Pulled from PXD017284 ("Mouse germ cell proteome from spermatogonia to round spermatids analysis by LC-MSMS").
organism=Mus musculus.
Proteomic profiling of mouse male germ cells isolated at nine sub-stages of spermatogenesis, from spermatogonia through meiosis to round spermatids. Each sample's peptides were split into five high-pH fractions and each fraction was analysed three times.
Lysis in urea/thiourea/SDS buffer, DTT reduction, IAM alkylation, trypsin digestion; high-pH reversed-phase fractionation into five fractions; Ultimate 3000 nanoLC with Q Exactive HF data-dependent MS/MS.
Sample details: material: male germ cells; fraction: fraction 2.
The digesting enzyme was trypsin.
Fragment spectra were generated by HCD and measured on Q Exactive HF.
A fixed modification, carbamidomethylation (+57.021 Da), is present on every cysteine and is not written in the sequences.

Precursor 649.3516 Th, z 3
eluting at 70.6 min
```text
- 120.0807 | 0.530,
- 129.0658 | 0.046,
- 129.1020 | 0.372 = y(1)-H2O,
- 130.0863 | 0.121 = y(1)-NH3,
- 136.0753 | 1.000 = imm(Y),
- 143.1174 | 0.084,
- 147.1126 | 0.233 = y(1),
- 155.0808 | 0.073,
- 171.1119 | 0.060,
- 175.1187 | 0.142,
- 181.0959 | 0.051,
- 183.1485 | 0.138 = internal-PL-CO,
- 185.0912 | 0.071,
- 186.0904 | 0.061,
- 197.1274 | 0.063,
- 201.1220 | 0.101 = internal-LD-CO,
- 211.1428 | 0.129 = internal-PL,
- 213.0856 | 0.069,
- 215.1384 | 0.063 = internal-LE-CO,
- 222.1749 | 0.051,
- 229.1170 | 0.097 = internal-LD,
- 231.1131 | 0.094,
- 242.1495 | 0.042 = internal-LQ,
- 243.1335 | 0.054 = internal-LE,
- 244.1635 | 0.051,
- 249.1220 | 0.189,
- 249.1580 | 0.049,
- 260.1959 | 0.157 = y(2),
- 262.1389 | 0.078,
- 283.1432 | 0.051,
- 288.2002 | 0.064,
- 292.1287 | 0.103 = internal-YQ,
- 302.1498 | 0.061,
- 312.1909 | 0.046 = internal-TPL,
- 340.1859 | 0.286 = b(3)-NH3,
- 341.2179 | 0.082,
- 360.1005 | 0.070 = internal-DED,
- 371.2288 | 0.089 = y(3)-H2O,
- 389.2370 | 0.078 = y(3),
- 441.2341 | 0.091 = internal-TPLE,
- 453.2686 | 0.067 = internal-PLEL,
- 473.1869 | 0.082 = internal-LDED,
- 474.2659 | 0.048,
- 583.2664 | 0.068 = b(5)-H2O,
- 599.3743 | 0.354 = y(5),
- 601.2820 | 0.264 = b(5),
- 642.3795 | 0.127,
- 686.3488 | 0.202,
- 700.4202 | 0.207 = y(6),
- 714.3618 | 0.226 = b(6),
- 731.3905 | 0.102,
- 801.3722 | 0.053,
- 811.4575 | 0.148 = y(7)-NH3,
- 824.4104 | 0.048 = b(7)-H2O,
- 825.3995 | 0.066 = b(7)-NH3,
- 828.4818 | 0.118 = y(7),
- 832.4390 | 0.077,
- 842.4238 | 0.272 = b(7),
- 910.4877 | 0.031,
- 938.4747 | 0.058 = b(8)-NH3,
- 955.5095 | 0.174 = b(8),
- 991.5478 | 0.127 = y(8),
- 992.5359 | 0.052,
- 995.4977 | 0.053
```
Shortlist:
1) KLDEDLQLYQTPLELK - very strong, 99%
Calculated mass: 1945.0408 Da; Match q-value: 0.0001; Protein: Nuclear pore complex protein Nup98-Nup96 (Nup98, Q6PFD9); Protein positions: 1206-1221; Precursor neutral mass: 1945.033 Da; Residues the ladder does not order: K1-D5, P12-L13